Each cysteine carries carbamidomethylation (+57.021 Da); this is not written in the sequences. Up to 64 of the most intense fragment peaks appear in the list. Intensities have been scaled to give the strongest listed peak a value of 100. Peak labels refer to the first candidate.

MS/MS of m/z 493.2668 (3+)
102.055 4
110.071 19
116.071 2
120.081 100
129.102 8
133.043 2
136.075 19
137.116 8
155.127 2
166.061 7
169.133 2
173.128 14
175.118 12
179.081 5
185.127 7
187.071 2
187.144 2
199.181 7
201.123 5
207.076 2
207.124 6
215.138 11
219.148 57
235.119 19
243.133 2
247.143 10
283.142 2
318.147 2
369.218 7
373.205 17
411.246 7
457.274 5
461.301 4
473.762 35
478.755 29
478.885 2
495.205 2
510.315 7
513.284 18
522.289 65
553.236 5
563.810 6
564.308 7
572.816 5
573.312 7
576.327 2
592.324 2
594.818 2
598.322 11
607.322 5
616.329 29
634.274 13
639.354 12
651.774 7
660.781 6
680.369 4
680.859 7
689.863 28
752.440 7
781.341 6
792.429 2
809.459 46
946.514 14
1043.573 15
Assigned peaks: y1 at 175.118; y3 at 411.246; y4 at 510.315; y5 at 639.354; y6 at 752.440; y7 at 809.459; y8 at 946.514; y8++ at 473.762; y9 at 1043.573; y9++ at 522.289; y10++ at 572.816; y11++ at 616.329; y12++ at 689.863; b2 at 247.143; y7-NH3 at 792.429; y9-H2O++ at 513.284; y10-H2O++ at 563.810; y11-H2O++ at 607.322; y12-H2O++ at 680.859; a2 at 219.148; int PH-CO at 207.124; int LE-CO at 215.138; int PH at 235.119; int LE at 243.133; imm E at 102.055; imm H at 110.071; imm F at 120.081; y10-H2O++ isotope at 564.308
Peptide: VFSTPHGLEVHVR
Assignment confidence: secure, 99%
Modifications: none | Chemical formula: C67H104N20O18 | Calculated mass: 1476.7837 Da | Error: -3.5 ppm | Intensity explained: 71% | Observed mass: 1476.779 Da | Order taken from the database: H11-V12

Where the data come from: The biological material was derived from Homo sapiens. Recorded for this sample: extract: whole proteome; method: triplex SILAC (light/medium/heavy), basic reversed-phase fractionation, Q Exactive; silac mix: light lenalidomide 1 uM, medium lenalidomide 10 uM, heavy DMSO; fraction: 13. Digested with trypsin. Note that fragmentation was by HCD.